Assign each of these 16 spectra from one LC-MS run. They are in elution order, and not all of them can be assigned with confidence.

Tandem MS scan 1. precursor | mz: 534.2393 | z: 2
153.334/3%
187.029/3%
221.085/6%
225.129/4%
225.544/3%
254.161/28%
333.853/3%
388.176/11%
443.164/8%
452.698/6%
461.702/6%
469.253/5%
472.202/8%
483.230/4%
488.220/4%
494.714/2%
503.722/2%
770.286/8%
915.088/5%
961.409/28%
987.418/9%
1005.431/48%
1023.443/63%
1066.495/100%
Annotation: no assignments
Possible sequences: unassigned

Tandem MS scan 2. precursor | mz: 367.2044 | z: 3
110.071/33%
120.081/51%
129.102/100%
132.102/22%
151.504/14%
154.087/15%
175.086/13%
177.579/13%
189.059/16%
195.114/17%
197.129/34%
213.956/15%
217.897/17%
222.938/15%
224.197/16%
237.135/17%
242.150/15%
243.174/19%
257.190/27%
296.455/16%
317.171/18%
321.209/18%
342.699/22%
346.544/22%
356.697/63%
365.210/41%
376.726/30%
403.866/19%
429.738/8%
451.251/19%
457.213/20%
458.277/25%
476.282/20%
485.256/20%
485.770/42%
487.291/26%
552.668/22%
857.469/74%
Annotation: no assignments
Possible sequences: no confident match

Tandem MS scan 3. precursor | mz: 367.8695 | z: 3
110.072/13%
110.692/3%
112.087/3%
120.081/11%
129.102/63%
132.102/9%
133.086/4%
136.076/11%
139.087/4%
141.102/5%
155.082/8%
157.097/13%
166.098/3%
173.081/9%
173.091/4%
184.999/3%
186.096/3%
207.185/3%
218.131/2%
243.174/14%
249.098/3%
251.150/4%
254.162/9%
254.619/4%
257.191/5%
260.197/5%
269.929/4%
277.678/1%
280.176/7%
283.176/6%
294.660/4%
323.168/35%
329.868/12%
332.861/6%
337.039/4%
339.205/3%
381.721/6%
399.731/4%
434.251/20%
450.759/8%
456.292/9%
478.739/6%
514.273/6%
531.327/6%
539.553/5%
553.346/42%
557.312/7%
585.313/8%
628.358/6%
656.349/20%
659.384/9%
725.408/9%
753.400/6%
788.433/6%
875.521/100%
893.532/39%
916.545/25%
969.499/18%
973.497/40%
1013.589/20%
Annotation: no assignments
Possible sequences: no reliable match

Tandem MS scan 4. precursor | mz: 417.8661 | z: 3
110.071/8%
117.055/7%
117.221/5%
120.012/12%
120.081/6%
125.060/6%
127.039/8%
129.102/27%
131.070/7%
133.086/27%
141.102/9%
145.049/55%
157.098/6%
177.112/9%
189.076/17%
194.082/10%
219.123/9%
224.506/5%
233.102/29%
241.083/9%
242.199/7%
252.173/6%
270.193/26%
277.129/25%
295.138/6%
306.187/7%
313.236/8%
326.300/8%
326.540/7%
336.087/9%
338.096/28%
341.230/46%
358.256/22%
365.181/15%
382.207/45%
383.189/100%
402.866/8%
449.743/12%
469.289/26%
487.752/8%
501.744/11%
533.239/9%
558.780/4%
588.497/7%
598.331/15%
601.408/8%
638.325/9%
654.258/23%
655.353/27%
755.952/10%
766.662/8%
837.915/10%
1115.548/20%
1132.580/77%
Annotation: no assignments
Possible sequences: unidentified

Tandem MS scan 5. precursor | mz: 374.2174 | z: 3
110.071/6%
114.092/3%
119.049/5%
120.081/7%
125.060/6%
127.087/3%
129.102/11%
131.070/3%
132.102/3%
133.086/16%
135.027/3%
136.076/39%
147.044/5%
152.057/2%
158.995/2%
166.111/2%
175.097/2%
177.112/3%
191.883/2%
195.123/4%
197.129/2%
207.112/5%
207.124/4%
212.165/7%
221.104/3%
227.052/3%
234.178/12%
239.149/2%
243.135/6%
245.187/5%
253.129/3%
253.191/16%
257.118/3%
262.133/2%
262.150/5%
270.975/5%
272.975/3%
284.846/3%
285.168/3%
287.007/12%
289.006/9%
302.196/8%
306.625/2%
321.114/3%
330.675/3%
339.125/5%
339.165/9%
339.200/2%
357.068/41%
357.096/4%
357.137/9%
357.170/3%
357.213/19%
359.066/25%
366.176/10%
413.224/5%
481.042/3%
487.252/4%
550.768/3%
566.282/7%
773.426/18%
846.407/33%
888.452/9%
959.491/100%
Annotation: no assignments
Possible sequences: unidentified

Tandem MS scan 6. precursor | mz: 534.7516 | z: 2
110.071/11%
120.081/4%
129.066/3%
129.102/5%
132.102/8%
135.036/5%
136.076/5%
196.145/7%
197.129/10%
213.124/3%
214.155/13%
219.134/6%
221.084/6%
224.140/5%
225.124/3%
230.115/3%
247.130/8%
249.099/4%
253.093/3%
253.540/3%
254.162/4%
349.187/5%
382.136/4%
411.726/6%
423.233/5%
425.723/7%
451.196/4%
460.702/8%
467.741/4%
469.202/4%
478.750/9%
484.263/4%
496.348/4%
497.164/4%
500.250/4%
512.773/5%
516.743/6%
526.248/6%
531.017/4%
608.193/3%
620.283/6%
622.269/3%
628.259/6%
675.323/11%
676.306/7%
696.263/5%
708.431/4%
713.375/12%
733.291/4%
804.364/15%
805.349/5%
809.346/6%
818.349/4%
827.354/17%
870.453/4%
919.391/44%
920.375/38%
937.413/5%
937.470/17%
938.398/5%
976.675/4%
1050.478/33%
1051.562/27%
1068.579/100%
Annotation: 110.071 is imm(H) | 132.102 is y1 | 214.155 is a2 | 224.140 is b2-H2O | 225.124 is b2-NH3 | 247.130 is y2 | 382.136 is int. HDE | 423.233 is b4-H2O | 469.202 is b8++ | 497.164 is int. HDED | 628.259 is y5 | 675.323 is b6-H2O | 676.306 is b6-NH3 | 804.364 is b7-H2O | 805.349 is b7-NH3 | 809.346 is y7-H2O | 827.354 is y7 | 919.391 is b8-H2O | 920.375 is b8-NH3
Possible sequences:
- QLAQHDEDL - 95%
Modified residues: none; Mass error: +0.3 ppm

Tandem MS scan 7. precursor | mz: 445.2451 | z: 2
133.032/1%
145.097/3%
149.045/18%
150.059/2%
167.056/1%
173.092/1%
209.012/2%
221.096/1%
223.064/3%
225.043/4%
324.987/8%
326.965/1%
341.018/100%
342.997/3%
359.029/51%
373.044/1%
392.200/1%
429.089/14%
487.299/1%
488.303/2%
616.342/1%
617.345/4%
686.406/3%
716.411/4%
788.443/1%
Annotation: 150.059 is y1 | 221.096 is y2 | 788.443 is y8
Possible sequences:
- TPLKSAAAM - 50%

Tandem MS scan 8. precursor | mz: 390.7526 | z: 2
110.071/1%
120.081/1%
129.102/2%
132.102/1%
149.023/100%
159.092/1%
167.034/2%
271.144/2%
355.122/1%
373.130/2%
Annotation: no assignments
Possible sequences: no confident match

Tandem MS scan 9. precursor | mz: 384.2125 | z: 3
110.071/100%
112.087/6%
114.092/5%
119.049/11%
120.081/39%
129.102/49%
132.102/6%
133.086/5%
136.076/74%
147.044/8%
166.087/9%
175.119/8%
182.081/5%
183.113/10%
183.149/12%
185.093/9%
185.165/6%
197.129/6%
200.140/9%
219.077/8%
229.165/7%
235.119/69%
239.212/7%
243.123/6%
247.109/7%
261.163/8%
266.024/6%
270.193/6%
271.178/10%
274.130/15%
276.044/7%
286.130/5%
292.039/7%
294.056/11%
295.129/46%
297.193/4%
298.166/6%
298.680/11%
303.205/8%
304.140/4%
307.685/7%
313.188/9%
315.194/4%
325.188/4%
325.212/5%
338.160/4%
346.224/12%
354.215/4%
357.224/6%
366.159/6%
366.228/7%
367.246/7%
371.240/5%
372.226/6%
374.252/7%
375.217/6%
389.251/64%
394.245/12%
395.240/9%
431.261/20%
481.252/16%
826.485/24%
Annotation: no assignments
Possible sequences: no confident match

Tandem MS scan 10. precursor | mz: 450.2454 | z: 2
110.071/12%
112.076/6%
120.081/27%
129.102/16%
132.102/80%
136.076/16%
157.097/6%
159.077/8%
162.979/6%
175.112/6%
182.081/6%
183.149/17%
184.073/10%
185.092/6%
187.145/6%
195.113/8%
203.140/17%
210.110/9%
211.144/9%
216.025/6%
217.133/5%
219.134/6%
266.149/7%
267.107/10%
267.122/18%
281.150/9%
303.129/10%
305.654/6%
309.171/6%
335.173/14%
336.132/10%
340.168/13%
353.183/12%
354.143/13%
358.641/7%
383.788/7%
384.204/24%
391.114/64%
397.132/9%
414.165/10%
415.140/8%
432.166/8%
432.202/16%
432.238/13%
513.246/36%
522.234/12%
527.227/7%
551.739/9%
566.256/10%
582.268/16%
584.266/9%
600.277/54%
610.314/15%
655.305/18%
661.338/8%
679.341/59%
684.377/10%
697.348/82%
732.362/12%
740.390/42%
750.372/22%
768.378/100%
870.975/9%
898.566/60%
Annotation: 132.102 is y1 | 157.097 is a2 | 185.092 is b2 | 203.140 is y2 | 266.149 is int. PPA | 335.173 is b4-H2O | 340.168 is b7-H2O++ | 353.183 is b4 | 610.314 is b6 | 679.341 is b7-H2O | 697.348 is b7 | 740.390 is a8 | 750.372 is b8-H2O | 768.378 is b8
Possible sequences:
- SPPAKESAL - 80%

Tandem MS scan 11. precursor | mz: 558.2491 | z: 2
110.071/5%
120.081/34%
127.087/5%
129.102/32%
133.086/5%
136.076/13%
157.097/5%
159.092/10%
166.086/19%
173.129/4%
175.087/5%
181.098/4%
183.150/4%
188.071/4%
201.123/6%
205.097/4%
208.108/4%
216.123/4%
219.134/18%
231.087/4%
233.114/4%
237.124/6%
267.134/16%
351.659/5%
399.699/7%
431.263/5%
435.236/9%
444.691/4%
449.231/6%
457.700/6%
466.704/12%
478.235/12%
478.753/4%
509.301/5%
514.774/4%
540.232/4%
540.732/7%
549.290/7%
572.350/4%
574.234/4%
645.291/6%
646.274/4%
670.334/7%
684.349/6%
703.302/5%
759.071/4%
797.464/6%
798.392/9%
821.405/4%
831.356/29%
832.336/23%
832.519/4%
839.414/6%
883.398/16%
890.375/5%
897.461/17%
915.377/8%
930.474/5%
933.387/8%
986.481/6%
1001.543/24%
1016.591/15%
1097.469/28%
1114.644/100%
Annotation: no assignments
Possible sequences: not identified

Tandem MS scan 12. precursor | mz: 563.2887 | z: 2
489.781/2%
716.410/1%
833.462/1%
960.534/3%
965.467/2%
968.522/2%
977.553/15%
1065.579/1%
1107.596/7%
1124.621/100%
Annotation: no assignments
Possible sequences: unknown

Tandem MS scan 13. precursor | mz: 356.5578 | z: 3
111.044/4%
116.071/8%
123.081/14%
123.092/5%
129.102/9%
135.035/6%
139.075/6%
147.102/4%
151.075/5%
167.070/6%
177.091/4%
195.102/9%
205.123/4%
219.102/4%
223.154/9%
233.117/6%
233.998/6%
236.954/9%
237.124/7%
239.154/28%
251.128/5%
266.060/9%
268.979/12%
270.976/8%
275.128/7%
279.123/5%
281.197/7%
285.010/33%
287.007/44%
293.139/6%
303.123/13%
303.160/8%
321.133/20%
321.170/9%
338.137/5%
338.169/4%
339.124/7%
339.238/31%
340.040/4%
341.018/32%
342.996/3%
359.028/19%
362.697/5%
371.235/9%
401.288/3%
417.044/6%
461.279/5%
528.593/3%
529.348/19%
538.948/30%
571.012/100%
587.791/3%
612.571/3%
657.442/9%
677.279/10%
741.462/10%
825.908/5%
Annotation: no assignments
Possible sequences: no peptide assigned

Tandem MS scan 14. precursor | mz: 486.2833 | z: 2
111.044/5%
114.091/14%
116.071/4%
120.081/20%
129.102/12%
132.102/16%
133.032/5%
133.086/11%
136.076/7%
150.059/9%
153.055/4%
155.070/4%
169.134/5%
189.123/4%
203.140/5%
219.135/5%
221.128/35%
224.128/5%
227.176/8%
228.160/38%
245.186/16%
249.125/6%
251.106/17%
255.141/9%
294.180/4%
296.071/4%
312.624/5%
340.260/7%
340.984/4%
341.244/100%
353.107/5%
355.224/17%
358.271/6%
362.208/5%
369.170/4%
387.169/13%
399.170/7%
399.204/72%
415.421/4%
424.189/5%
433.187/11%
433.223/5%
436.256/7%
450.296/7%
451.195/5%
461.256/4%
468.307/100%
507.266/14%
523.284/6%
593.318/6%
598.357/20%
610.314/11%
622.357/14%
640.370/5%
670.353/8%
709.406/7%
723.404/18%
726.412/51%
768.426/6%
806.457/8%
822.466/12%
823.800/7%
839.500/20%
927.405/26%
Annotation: no assignments
Possible sequences: no peptide assigned

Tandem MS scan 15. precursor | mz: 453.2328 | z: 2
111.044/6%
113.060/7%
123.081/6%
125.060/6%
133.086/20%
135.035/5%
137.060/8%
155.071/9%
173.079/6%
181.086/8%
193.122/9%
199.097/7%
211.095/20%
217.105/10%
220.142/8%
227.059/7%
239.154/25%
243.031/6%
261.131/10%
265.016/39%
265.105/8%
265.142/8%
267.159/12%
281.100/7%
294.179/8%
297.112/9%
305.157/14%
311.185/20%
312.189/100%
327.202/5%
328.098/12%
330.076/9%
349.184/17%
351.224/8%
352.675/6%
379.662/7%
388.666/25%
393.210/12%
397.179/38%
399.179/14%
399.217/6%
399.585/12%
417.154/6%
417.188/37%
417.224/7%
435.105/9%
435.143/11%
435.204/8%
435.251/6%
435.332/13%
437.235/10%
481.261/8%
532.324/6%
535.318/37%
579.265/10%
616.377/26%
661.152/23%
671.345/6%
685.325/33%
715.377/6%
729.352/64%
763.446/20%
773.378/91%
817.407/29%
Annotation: no assignments
Possible sequences: unidentified

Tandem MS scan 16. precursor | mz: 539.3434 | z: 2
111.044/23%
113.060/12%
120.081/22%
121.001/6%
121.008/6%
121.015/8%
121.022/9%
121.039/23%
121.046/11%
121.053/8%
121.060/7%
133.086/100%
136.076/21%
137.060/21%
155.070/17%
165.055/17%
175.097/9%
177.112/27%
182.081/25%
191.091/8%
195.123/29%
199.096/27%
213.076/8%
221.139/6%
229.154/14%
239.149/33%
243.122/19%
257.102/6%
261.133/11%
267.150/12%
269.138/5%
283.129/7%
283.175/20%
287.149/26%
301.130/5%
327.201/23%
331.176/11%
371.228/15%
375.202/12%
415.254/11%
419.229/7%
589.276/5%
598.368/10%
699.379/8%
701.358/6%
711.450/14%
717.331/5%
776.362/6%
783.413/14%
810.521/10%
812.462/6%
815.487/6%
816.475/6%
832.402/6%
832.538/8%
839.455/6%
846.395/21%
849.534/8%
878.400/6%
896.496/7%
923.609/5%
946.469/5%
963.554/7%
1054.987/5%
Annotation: 229.154 is y2 | 598.368 is y5 | 711.450 is y6 | 810.521 is y7 | 849.534 is b8 | 923.609 is y8
Possible sequences:
- GPLVLNRVPL - 90%
Modified residues: none; Mass error: +1.5 ppm

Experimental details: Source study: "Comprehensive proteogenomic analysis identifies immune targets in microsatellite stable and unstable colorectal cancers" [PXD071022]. The origin of the sample is Homo sapiens. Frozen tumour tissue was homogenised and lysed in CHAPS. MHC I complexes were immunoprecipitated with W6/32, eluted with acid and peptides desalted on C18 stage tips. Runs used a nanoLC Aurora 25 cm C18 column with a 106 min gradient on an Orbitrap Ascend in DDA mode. The sample: material: primary tumor tissue (colon); clinical group: mucinous adenocarcinoma; extract: HLA class I peptides (W6/32 immunoprecipitation). Protease treatment was omitted before the peptides were measured. Measured on Orbitrap Ascend.